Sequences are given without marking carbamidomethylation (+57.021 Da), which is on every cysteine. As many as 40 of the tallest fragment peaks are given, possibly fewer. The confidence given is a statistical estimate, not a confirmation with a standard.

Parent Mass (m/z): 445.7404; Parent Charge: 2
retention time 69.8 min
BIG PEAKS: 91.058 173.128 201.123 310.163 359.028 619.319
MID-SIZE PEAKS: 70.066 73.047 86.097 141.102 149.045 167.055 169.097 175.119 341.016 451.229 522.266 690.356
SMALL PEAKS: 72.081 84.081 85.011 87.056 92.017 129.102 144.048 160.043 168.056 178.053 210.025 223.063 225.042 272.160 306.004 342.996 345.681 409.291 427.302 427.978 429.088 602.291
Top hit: SLAPAFER [confident]
Modifications: none
Theoretical neutral mass: 889.4658 Da
Precursor error: +0.5 ppm
Explained intensity: 58%
Backbone bonds with an ion: 5 of 7
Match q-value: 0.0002
Taxon: Homo sapiens
Order not shown by the fragments: S1-L2, F6-E7
Matched peaks: 70.066 immonium P; 86.097 immonium L/I; 141.102 int. AP-CO; 169.097 int. AP; 173.128 a2; 175.119 y1; 201.123 b2; 272.160 b3; 310.163 y5++; 345.681 y6++; 451.229 y3; 522.266 y4; 602.291 y5-NH3; 619.319 y5; 690.356 y6

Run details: Species in the dataset: Homo sapiens and Mus musculus. Protease: trypsin. Mass spectrometer: Q Exactive.